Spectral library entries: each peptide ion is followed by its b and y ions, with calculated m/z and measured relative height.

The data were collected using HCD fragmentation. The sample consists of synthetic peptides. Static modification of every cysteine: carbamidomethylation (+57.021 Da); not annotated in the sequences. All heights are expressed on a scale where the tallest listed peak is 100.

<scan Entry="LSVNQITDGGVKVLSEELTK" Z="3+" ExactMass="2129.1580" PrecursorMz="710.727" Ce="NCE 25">
<mz>915.994 794.943 738.401 965.528 858.973 1009.044 201.123 630.364 414.235 542.293 687.877 819.446 655.377 656.367 706.362 918.514 147.113</mz>
<intensity>100 70 67 48 39 39 30 18 9 9 9 9 6 6 6 6 3</intensity>
<assignment>"y17(2+)" "y15(2+)" "y14(2+)" "y18(2+)" "y16(2+)" "y19(2+)" "b2" "y12(2+)" "b4" "b5" "y13(2+)" "y7" "b6" "b13(2+)" "y6" "y8" "y1"</assignment>
</scan>

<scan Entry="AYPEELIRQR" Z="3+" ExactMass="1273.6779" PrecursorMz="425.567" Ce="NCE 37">
<mz>175.119 520.796 472.270 303.178 407.748 343.227 235.108 572.363 943.532</mz>
<intensity>100 87 59 37 29 14 6 4 4</intensity>
<assignment>"y1" "y8(2+)" "y7(2+)" "y2" "y6(2+)" "y5(2+)" "b2" "y4" "y7"</assignment>
</scan>

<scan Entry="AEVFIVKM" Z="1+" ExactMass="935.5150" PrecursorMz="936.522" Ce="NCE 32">
<mz>300.155 447.224 560.308 278.153 201.087 377.222 659.376 637.374 490.306 736.443</mz>
<intensity>100 95 48 35 32 18 10 8 7 5</intensity>
<assignment>"b3" "b4" "b5" "y2" "b2" "y3" "b6" "y5" "y4" "y6"</assignment>
</scan>

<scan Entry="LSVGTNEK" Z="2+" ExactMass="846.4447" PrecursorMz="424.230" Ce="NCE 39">
<mz>548.267 147.113 201.123 276.155 390.198 734.368 647.336 491.246</mz>
<intensity>100 60 58 46 46 39 38 23</intensity>
<assignment>"y5" "y1" "b2" "y2" "y3" "y7" "y6" "y4"</assignment>
</scan>

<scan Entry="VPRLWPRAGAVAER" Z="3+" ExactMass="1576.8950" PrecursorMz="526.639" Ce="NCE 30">
<mz>702.399 175.119 602.359 637.878 453.277 613.344 673.363 652.393 463.762 375.199 474.267 556.802 353.230 545.304 552.825 488.796 326.700 197.128 304.162</mz>
<intensity>100 73 38 34 30 30 29 19 13 8 8 8 6 6 6 5 3 2 2</intensity>
<assignment>"b13(2+)" "y1" "b11(2+)" "b12(2+)" "b7(2+)" "y11(2+)" "y7" "b5" "y9(2+)" "y3" "y4" "y10(2+)" "b3" "y5" "b10(2+)" "b8(2+)" "b5(2+)" "b2" "y2"</assignment>
</scan>

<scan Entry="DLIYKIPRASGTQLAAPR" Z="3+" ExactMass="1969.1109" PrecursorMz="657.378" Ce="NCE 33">
<mz>814.965 733.434 669.386 612.844 229.118 871.507 342.202 175.119 343.209 414.246 527.330 272.172 655.389 658.372 746.445 814.462 756.436 813.458 971.527</mz>
<intensity>100 57 37 35 31 24 15 7 4 4 3 2 2 2 2 2 1 1 1</intensity>
<assignment>"y15(2+)" "y14(2+)" "y13(2+)" "y12(2+)" "b2" "y16(2+)" "b3" "y1" "y3" "y4" "y5" "y2" "y6" "b12(2+)" "b6" "b15(2+)" "y7" "y8" "y10"</assignment>
</scan>

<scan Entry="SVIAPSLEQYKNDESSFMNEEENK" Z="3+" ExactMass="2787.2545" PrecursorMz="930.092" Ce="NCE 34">
<mz>187.108 300.192 261.156 762.326 519.241 147.113 893.367 390.198 1209.524 1214.499 648.284 1301.584 1040.435 1127.467 371.229 1343.542</mz>
<intensity>100 56 31 24 19 18 16 14 11 11 10 10 9 8 7 7</intensity>
<assignment>"b2" "b3" "y2" "y6" "y4" "y1" "y7" "y3" "y20(2+)" "y10" "y5" "y22(2+)" "y8" "y9" "b4" "y11"</assignment>
</scan>

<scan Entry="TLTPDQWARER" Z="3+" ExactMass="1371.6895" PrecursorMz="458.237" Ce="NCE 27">
<mz>579.786 529.262 215.139 423.222 480.736 636.328 316.187 175.119</mz>
<intensity>100 74 19 16 7 7 4 3</intensity>
<assignment>"y9(2+)" "y8(2+)" "b2" "y6(2+)" "y7(2+)" "y10(2+)" "b3" "y1"</assignment>
</scan>

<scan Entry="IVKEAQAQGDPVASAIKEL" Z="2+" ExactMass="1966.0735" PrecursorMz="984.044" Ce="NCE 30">
<mz>927.551 389.239 1040.537 877.968 918.497 470.297 1298.695 541.334 669.393 731.430 1099.599 502.324 660.393 1497.791 1227.658 1626.833 740.430 868.489 1236.658 1465.765 341.255 573.361 1307.695 1426.754 1578.849 213.160 733.386 1394.727</mz>
<intensity>100 93 76 54 46 41 41 28 28 28 28 26 26 26 22 22 20 20 17 17 13 13 13 13 13 9 9 9</intensity>
<assignment>"y9" "y3" "b10" "y17(2+)" "b18(2+)" "b4" "y13" "b5" "b6" "y7" "y11" "y4" "y6" "y15" "y12" "y16" "b7" "b8" "b12" "b15" "b3" "y5" "b13" "y14" "b16" "b2" "b15(2+)" "b14"</assignment>
</scan>

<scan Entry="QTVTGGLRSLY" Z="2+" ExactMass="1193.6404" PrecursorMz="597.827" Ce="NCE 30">
<mz>866.473 765.425 965.541 230.114 708.404 182.081 538.298 1066.589 651.382 329.182 433.740 507.291</mz>
<intensity>100 77 54 23 20 19 8 8 6 5 5 3</intensity>
<assignment>"y8" "y7" "y9" "b2" "y6" "y1" "y4" "y10" "y5" "b3" "y8(2+)" "b10(2+)"</assignment>
</scan>

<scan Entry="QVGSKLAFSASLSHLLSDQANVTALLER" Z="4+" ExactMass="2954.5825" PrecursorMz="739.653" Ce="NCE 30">
<mz>702.414 601.367 915.526 530.330 801.483 985.521 820.462 921.491 417.246 1078.061 1021.039 986.563 175.119 614.663 763.920 707.378 863.978 752.066 228.134 304.162 657.350 681.029 684.404</mz>
<intensity>100 44 24 22 22 18 17 17 14 14 12 11 9 9 9 7 7 6 5 4 2 2 2</intensity>
<assignment>"y6" "y5" "y8" "y4" "y7" "b19(2+)" "b16(2+)" "b18(2+)" "y3" "b21(2+)" "b20(2+)" "y9" "y1" "b18(3+)" "b15(2+)" "b14(2+)" "b17(2+)" "b22(3+)" "b2" "y2" "b19(3+)" "b20(3+)" "b7"</assignment>
</scan>

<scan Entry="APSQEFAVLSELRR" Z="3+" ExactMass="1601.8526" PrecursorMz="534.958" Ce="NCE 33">
<mz>717.889 674.373 610.343 545.822 766.415 169.097 472.288 175.119 222.656 256.129 387.235 436.769 444.304 773.463</mz>
<intensity>100 26 25 18 13 7 6 5 2 2 2 2 1 1</intensity>
<assignment>"y12(2+)" "y11(2+)" "y10(2+)" "y9(2+)" "y13(2+)" "b2" "y8(2+)" "y1" "y3(2+)" "b3" "y6(2+)" "y7(2+)" "y3" "y6"</assignment>
</scan>